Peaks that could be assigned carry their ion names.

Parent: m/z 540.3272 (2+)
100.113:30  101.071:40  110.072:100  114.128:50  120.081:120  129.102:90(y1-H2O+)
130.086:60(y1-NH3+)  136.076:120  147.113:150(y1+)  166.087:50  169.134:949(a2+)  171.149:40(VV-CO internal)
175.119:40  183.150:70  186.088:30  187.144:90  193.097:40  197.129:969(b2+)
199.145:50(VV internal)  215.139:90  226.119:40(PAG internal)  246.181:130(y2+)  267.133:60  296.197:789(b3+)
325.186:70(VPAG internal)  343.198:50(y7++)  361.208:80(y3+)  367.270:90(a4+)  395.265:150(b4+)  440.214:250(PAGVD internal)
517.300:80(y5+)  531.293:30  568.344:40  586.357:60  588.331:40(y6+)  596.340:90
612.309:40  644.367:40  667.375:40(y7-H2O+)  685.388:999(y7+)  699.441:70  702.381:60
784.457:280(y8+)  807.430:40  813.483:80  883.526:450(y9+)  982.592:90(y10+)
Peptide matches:
* PVVVPAGVDVK [99%]
PTMs: none; Formula: C50H86N12O14; Mass error: +1.1 ppm; Bonds covered: 9 of 10; Precursor neutral mass: 1078.640 Da; Peptide ends: one end was not made by the enzyme; Residues whose order the peaks leave open: G7-V8

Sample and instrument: The proteins underwent trypsin digestion. Source instrument: Q Exactive.